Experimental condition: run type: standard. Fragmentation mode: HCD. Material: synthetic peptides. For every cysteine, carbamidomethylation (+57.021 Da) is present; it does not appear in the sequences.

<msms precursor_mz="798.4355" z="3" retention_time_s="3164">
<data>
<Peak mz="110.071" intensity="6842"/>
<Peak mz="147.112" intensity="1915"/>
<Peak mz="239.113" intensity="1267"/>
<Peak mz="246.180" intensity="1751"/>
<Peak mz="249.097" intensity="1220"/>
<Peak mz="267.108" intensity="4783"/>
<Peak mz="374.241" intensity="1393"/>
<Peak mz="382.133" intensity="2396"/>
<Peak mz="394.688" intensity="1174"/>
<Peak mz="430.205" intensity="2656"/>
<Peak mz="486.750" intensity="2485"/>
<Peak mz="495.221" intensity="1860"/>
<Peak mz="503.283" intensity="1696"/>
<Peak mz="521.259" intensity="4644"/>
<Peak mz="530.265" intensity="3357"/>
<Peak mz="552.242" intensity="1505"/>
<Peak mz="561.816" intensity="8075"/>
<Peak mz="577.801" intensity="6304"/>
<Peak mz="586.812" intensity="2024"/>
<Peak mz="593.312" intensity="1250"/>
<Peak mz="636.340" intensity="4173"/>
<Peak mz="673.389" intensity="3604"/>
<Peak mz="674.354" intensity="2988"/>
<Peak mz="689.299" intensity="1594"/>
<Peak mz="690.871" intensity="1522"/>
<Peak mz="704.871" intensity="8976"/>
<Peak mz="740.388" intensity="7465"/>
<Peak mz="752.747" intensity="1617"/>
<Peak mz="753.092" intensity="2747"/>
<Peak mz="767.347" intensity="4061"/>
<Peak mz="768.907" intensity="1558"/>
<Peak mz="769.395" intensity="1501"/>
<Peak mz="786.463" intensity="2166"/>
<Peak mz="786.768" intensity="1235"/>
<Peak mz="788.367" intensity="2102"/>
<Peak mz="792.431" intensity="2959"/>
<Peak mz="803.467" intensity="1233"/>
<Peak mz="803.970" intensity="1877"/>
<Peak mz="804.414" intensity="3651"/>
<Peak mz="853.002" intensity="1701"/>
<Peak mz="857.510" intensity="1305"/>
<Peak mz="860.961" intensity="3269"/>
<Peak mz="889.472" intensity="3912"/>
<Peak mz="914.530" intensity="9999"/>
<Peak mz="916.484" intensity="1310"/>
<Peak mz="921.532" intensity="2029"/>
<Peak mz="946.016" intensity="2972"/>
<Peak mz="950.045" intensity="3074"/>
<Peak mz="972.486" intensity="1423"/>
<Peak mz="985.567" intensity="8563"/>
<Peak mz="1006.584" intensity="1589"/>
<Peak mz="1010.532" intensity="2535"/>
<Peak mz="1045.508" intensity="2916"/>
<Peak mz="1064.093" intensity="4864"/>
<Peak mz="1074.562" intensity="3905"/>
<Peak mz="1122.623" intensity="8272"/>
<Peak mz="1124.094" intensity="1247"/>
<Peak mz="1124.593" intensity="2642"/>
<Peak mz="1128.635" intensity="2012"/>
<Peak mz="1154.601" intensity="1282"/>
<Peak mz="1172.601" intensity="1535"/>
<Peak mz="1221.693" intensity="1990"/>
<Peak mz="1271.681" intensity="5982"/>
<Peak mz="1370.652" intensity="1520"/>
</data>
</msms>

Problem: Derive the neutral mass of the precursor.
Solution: 2392.285 Da = 3 × (m/z − 1.00728).

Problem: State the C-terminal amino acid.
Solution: That is lysine (K).

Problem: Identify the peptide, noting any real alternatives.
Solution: HEDLGHVALSLVHAGALGIEQVK - 99%

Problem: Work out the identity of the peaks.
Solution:
914.530	y9
704.871	b13^2
985.567	y10
1122.623	y11
561.816	y11^2
740.388	b14^2
110.071	imm(H)
577.801	b11-18^2
1271.681	b12
1064.093	y21^2
267.108	b2
521.259	b10-18^2
636.340	b12^2
889.472	b18^2
1074.562	b21^2
804.414	b16^2
673.389	y6
530.265	b10^2
860.961	b17^2
950.045	y19^2
946.016	b19^2
792.431	precursor-18^3
430.205	b8^2
1124.593	b22^2 iso1
1010.532	b20^2
486.750	b9^2
382.133	b3
786.463	y7
788.367	b7
921.532	y18^2
586.812	b11^2
1128.635	y22^2
1221.693	y12
147.112	y1
803.970	y16^2 iso1
495.221	b4
246.180	y2
853.002	y17^2
503.283	y4
752.747	y22^3
689.299	b6
1006.584	y20^2
768.907	b15^2
1172.601	b11
552.242	b5
972.486	b9
374.241	y3
857.510	y8
1154.601	b11-18
239.113	a2
1124.094	b22^2
803.467	y16^2
249.097	b2-18
394.688	b7^2